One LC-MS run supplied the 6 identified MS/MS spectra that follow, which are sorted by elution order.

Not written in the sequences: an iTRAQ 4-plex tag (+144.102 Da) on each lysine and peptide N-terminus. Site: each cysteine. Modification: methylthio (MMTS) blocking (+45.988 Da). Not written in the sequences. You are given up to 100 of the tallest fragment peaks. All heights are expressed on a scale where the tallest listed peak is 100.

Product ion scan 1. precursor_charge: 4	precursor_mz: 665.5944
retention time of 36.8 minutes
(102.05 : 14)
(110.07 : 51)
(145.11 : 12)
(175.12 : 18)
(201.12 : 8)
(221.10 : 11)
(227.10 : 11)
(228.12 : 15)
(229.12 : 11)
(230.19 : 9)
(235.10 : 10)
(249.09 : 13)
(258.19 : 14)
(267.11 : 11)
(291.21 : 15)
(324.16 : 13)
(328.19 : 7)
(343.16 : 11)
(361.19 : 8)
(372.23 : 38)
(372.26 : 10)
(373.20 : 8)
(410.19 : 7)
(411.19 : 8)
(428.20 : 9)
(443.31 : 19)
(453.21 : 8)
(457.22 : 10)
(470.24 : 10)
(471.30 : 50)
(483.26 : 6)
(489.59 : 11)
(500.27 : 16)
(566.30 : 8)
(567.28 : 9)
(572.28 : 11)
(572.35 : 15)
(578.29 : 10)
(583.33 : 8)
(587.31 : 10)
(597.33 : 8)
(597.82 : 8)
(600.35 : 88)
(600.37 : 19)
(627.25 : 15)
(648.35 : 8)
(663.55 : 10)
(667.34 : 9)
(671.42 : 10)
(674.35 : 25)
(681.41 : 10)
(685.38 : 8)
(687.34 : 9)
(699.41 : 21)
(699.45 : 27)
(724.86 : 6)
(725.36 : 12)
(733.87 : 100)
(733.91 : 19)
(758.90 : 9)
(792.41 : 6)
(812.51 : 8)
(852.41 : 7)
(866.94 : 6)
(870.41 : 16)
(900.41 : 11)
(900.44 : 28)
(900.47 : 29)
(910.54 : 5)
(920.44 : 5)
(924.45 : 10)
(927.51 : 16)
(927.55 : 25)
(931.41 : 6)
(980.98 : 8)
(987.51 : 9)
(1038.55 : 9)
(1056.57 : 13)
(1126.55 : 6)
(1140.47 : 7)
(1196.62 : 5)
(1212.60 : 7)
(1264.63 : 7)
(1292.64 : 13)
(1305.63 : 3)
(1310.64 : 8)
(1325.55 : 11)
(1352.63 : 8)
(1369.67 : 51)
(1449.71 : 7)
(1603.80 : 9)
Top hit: LNVEVIDEHPPESRPESSPVER [confident]
Modified residues: only the fixed ones | Monoisotopic mass: 2658.3371 Da | Intensity explained: 53% | Bond coverage: 17 of 21
Annotation: 175.12 y1 | 229.12 internal-VE | 258.19 b1 | 372.23 b2 | 443.31 a3 | 457.22 y12^3 | 470.24 internal-PESR | 471.30 b3 | 483.26 y4-17 | 489.59 y13^3 | 500.27 y4 | 572.35 a4 | 578.29 y15^3 | 583.33 b4-17 | 587.31 y5 | 600.35 b4 | 671.42 a5 | 674.35 y6 | 681.41 b5-18 | 685.38 b11-18^2 | 687.34 y18^3 | 699.41 b5 | 724.86 y13-18^2 | 725.36 y13-17^2 | 733.87 y13^2 | 758.90 b12^2 | 812.51 b6 | 900.44 y8 | 927.51 b7 | 980.98 y17^2 | 1038.55 b8-18 | 1056.57 b8 | 1126.55 y10-17 | 1352.63 y12-17 | 1369.67 y12 | 1449.71 y13-17 | 1603.80 b13

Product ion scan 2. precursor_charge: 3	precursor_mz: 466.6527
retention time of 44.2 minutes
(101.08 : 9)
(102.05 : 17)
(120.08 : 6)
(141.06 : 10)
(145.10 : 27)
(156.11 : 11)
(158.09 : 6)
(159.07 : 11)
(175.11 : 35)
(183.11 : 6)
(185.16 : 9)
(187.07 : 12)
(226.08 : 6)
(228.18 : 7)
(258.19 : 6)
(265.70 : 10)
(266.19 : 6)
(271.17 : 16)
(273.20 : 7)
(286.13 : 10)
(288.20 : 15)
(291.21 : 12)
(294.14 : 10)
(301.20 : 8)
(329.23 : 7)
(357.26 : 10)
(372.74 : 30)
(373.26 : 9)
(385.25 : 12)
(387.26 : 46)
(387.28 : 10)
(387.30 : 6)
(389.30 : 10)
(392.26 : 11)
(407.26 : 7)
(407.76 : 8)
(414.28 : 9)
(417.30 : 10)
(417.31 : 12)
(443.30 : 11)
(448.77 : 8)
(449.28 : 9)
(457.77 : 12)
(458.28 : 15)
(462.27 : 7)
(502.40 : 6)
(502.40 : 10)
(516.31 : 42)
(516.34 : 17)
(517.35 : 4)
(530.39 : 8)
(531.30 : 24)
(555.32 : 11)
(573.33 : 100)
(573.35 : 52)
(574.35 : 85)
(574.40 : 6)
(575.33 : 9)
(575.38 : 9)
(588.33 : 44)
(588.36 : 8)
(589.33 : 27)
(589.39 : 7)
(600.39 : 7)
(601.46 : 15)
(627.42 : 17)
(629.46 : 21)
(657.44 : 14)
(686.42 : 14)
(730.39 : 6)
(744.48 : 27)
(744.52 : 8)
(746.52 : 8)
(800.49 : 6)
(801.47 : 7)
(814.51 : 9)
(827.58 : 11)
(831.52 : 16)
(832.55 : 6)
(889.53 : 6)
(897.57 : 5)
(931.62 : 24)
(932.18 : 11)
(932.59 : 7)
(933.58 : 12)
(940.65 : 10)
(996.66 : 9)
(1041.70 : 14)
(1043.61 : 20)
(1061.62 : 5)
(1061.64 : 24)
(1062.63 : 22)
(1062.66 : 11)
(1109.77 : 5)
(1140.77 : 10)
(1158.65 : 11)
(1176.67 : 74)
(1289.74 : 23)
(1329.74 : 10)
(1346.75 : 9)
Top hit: LVTLGIKPIR [probable]
Modified residues: only the fixed ones | Monoisotopic mass: 1396.9373 Da | Intensity explained: 9% | Bond coverage: 7 of 9 | Source protein: Regulator of nonsense transcripts 1 homolog (UPF1, Q9FJR0) | Taxon: Arabidopsis thaliana
Annotation: 158.09 y1-17 | 258.19 b1 | 271.17 y2-17 | 288.20 y2 | 329.23 y4^2 | 357.26 b2 | 385.25 y3 | 414.28 y6^2 | 657.44 y4 | 940.65 y7 | 996.66 b7-17 | 1041.70 y8 | 1140.77 y9
Probably mixed in: KIVDSTENLGEVLR (4+), giving 516.31 y4 | 530.39 b2 | 573.33 y5 | 629.46 b3 | 686.42 y6 | 744.48 b4 | 831.52 b5

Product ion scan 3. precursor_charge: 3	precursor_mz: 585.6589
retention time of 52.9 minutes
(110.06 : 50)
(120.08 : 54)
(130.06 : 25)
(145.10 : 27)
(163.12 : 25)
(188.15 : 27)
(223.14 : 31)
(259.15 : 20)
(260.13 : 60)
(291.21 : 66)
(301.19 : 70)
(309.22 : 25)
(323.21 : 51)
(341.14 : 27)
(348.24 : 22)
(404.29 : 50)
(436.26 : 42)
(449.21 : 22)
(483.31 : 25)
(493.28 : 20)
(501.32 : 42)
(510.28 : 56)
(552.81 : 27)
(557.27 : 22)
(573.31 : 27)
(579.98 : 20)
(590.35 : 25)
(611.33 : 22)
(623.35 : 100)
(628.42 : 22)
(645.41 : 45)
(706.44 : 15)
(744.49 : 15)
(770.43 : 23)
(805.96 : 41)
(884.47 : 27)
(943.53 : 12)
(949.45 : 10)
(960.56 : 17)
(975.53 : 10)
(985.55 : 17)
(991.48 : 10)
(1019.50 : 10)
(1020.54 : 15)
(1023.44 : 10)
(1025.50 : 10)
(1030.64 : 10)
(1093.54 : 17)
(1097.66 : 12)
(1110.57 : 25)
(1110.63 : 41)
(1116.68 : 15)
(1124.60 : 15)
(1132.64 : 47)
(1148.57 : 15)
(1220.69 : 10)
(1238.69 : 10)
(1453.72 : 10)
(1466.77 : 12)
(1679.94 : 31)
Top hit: DLKPENFLFTSR [probable]
Modified residues: only the fixed ones | Monoisotopic mass: 1753.9607 Da | Intensity explained: 34% | Bond coverage: 5 of 11
Annotation: 120.08 imm. F | 323.21 b3^2 | 341.14 internal-PEN | 436.26 b5^2 | 493.28 b6^2 | 510.28 y4 | 579.98 parent-17^3 | 623.35 y5 | 645.41 b3 | 770.43 y6 | 884.47 y7 | 985.55 b6 | 1093.54 y9-17 | 1110.57 y9 | 1132.64 b7

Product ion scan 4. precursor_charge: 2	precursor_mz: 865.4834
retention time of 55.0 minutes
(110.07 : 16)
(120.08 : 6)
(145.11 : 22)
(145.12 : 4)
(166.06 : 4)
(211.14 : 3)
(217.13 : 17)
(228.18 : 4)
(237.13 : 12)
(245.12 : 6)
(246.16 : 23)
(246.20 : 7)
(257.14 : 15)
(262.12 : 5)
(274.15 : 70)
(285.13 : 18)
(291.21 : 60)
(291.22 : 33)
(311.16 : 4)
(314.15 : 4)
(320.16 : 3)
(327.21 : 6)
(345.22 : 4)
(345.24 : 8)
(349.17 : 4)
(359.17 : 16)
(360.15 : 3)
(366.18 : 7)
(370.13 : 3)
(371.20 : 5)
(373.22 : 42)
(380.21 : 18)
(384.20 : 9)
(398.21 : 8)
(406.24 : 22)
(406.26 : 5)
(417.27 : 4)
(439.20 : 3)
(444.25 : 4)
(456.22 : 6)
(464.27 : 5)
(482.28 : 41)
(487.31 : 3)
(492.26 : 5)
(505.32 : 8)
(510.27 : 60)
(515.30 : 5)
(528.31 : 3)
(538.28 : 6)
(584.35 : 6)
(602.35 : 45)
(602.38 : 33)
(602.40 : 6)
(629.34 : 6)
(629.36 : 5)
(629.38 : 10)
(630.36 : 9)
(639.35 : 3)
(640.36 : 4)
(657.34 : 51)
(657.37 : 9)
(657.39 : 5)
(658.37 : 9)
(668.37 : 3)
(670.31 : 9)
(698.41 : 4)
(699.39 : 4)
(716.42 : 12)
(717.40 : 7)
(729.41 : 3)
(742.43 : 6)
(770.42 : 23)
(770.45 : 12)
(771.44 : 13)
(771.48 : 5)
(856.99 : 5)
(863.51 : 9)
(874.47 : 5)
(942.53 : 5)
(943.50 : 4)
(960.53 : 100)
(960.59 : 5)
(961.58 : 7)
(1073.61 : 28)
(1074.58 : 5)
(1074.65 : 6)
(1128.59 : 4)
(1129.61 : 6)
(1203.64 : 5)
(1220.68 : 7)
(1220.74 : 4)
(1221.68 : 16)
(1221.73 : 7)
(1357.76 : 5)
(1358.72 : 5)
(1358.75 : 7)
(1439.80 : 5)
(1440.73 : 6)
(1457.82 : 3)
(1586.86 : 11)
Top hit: EVHFLPFNPVDK [confident]
Modified residues: only the fixed ones | Monoisotopic mass: 1728.9443 Da | Intensity explained: 54% | Bond coverage: 9 of 11
Annotation: 211.14 internal-LP | 246.16 a1 | 257.14 internal-HF-28 | 262.12 internal-FN | 274.15 b1 | 285.13 internal-HF | 359.17 internal-PFN | 373.22 b2 | 398.21 internal-HFL | 406.24 y2 | 456.22 internal-PFNP | 482.28 a3 | 487.31 y3-18 | 505.32 y3 | 510.27 b3 | 528.31 y8-18^2 | 584.35 y4-18 | 602.35 y4 | 639.35 b4-18 | 657.34 b4 | 699.39 y5-17 | 716.42 y5 | 742.43 a5 | 770.42 b5 | 942.53 y7-18 | 943.50 y7-17 | 960.53 y7 | 1073.61 y8 | 1128.59 b8 | 1203.64 y9-17 | 1220.68 y9 | 1357.76 y10 | 1358.75 y10 M+1 | 1439.80 y11-17

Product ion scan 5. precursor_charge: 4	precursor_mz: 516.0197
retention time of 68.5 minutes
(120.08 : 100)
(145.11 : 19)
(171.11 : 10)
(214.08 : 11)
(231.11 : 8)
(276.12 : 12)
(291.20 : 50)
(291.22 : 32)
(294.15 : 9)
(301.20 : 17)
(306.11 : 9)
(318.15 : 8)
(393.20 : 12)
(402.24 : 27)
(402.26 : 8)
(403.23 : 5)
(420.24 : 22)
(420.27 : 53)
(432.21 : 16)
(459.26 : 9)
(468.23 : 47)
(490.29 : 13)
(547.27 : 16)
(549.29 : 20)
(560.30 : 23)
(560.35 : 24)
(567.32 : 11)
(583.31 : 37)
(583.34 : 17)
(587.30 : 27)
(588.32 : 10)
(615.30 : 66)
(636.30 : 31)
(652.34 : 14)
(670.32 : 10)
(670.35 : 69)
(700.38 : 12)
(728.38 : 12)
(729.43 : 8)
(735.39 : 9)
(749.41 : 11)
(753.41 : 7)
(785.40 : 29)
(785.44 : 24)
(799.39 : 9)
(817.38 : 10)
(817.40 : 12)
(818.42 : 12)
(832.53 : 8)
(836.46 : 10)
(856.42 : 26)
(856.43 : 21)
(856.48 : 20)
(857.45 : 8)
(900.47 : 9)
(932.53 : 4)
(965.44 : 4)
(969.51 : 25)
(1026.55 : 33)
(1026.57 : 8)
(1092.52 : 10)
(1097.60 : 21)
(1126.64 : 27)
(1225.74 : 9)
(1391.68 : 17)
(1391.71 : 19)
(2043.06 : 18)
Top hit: HEGFLGALGAFM[Oxidation]SYEK [confident]
Modified residues: oxidation on M12 | Monoisotopic mass: 2060.0281 Da | Intensity explained: 40% | Bond coverage: 12 of 15
Annotation: 291.22 y1 | 393.20 b2-18 | 403.23 y2-17 | 468.23 b3 | 549.29 b10^2 | 583.31 y3 | 587.30 a4 | 615.30 b4 | 652.34 y4-18 | 670.35 y4 | 728.38 b5 | 785.40 b6 | 799.39 y5-18 | 817.38 y5 | 817.40 y14-17^2 | 856.43 b7 | 969.51 b8 | 1026.55 b9 | 1092.52 y8 | 1097.60 b10 | 1391.68 b12

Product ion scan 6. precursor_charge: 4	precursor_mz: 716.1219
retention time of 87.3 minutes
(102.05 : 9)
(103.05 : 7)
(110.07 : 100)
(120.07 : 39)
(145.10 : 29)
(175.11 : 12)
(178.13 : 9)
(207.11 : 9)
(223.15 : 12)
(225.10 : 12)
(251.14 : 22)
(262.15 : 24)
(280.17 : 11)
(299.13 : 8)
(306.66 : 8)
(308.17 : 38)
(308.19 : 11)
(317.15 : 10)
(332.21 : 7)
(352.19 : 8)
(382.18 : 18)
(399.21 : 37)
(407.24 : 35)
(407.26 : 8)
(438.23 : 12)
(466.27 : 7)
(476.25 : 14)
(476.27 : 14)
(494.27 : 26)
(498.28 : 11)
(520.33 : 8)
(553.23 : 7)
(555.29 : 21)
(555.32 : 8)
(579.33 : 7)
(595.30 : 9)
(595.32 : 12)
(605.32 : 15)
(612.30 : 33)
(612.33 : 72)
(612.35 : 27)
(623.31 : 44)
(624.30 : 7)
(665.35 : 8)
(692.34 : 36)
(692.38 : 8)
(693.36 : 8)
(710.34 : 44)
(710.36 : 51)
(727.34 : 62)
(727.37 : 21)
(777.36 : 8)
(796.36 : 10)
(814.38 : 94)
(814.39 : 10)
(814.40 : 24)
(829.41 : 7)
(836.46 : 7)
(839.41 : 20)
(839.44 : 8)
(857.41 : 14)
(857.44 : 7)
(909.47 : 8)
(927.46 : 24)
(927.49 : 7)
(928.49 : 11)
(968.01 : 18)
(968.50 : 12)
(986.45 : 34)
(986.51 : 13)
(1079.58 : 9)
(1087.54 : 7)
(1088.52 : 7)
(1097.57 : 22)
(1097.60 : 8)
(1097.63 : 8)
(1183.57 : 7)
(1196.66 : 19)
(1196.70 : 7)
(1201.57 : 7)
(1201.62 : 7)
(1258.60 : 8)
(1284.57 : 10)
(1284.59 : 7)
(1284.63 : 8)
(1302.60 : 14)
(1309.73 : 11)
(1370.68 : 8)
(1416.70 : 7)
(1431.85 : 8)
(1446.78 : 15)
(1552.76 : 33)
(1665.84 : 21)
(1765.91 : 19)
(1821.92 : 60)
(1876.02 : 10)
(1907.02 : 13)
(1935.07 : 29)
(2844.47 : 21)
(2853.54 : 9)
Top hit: YVSESFETNTLHLVGLLSDGGVHSR [confident]
Modified residues: only the fixed ones | Monoisotopic mass: 2860.4477 Da | Intensity explained: 53% | Bond coverage: 21 of 24 | Source protein: 2,3-bisphosphoglycerate-independent phosphoglycerate mutase 1 (PGM1, O04499) | Taxon: Arabidopsis thaliana
Annotation: 299.13 internal-TNT-18 | 308.17 b1 | 317.15 internal-TNT | 382.18 y3-17 | 399.21 y3 | 407.24 b2 | 466.27 a3 | 476.27 b3-18 | 494.27 b3 | 498.28 y4 | 555.29 y5 | 595.30 y6-17 | 595.32 a4 | 605.32 b4-18 | 612.33 y6 | 623.31 b4 | 692.34 b5-18 | 710.34 b5 | 727.34 y7 | 796.36 y8-18 | 814.38 y8 | 839.41 b6-18 | 857.41 b6 | 909.47 y9-18 | 927.46 y9 | 968.01 b16^2 | 986.45 b7 | 1079.58 y11-18 | 1097.57 y11 | 1196.66 y12 | 1201.57 b9 | 1284.59 b10-18 | 1302.60 b10 | 1309.73 y13 | 1446.78 y14 | 1552.76 b12 | 1665.84 b13 | 1821.92 b15 | 1876.02 y18

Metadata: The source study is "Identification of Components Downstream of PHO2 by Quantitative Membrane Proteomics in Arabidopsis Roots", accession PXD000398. Species of origin: Arabidopsis thaliana. The study searched for proteins downstream of the ubiquitin-conjugating enzyme PHO2 in Arabidopsis roots. It used iTRAQ-labelled quantitative membrane proteomics, comparing wild type and the pho2 mutant under two phosphate growth conditions, with SCX-fractionated replicate sets. Sample details: material: root; fraction: SCX fraction 48. Peptides were produced with trypsin as the protease. Instrument | TripleTOF 5600.